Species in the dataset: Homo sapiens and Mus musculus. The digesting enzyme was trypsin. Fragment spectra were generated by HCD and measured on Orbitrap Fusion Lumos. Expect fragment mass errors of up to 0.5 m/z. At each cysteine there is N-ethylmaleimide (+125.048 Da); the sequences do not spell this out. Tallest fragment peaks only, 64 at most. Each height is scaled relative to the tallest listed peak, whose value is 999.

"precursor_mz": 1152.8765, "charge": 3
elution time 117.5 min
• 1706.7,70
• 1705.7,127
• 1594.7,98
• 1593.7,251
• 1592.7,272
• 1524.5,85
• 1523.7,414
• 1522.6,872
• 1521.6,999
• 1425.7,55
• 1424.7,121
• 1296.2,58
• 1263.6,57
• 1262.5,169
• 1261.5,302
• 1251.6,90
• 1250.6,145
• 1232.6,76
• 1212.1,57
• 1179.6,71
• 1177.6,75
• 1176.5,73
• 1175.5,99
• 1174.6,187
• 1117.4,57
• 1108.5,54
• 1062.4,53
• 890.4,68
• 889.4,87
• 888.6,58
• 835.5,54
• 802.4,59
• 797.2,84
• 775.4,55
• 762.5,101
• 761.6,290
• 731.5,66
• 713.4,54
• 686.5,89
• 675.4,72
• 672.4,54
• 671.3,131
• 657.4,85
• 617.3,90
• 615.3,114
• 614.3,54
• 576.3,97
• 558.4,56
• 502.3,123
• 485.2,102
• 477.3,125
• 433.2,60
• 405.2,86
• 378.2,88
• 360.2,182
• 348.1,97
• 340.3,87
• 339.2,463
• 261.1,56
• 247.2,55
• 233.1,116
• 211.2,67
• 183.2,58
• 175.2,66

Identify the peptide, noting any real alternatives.
YTIVVSATASDAAPLQYLAPYSGCSMGEYFR [very high, 99%]

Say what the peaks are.
y1 (175.2), y3 (485.2), y4 (614.3), y5 (671.3), y6 (802.4), y7 (889.4), y8 (1117.4), y9 (1174.6), y10 (1261.5), y11 (1424.7), y12 (1521.6), y12++ (761.6), y13 (1592.7), y13++ (797.2), y14 (1705.7), b3 (378.2), b4 (477.3), b5 (576.3), b8 (835.5), b11 (1108.5), b12 (1179.6), b13 (1250.6), b2-H2O (247.2), b3-H2O (360.2), b5-H2O (558.4), b9-H2O (888.6), y5 isotope (672.4), y9 isotope (1175.5), b13 isotope (1251.6), y10 isotope (1262.5), y11 isotope (1425.7), y12 isotope (1522.6), y13 isotope (1593.7), y14 isotope (1706.7)

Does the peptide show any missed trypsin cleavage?
There are none.

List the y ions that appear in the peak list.
y1, y3, y4, y5, y6, y7, y8, y9, y10, y11, y12, y13 and y14.

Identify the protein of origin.
ATP synthase F(1) complex subunit alpha, mitochondrial (ATP5F1A, P25705, Homo sapiens), residues 271 to 301 (other genes whose proteins hold it: 1).